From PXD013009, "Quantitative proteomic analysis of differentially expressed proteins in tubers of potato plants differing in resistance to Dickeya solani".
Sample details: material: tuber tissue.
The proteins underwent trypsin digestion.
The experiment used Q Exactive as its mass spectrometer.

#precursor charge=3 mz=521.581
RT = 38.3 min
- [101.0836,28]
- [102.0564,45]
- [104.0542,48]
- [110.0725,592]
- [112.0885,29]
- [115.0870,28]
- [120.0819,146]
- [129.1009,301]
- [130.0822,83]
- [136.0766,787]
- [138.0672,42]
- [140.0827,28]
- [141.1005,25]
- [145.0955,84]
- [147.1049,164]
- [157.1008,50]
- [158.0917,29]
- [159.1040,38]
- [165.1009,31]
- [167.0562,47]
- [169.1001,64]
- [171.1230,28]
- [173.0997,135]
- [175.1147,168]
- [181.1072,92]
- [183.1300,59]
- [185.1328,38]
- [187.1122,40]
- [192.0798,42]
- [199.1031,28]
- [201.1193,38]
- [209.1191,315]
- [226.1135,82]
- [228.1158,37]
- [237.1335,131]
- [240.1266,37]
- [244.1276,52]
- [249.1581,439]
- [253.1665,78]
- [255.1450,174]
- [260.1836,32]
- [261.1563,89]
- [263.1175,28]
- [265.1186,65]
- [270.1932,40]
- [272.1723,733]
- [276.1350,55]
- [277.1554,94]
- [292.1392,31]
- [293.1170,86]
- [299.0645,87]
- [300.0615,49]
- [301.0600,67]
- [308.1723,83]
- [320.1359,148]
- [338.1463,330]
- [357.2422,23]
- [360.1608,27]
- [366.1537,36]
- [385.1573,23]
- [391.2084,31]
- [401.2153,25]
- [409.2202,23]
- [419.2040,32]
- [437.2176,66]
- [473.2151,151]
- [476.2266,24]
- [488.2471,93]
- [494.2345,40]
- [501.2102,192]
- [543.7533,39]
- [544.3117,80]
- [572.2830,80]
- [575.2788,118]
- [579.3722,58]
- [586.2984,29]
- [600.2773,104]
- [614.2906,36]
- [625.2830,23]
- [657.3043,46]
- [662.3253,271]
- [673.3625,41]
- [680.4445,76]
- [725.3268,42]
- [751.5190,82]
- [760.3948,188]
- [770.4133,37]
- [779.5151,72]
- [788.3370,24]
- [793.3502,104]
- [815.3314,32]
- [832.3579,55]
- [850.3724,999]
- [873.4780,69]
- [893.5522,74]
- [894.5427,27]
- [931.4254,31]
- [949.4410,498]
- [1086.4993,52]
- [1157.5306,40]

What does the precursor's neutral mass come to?
Neutral mass: 1561.721 Da; formula: (m/z − 1.00728) × 3.

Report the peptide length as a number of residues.
The peptide is 14 residues long.

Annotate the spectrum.
272.1723 y2 +PR; 401.2153 y3 +E; 488.2471 y4 +S; 575.2788 y5 +S; 793.3502 y7 +MS; 850.3724 y8 +G; 949.4410 y9 +V; 1086.4993 y10 +H; 543.7533 y10++; 1157.5306 y11 +A; 725.3268 y13++ +YE; 277.1554 b2 +IY; 614.2906 b5 +EAH; 158.0917 y1-NH3; 255.1450 y2-NH3; 832.3579 y8-H2O; 931.4254 y9-H2O; 249.1581 a2; 586.2984 a5; 237.1335 int. HV; 308.1723 int. AHV; 320.1359 int. EAH-H2O; 338.1463 int. EAH; 437.2176 int. EAHV; 501.2102 int. YEAH; 102.0564 imm. E; 104.0542 imm. M; 110.0725 imm. H; 112.0885 imm. R-NH3; 136.0766 imm. Y

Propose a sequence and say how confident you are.
IYEAHVGMSSSEPR
Assignment confidence: secure
Other possibilities: -

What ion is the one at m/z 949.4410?
The m/z 949.4410 peak is y9, meaning the last 9 residues (VGMSSSEPR), charge 1+.

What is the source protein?
1,4-alpha-glucan-branching enzyme (SBE1, P30924), residues 268 to 281 (shared; other genes: 4).

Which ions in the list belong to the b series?
b2 and b5.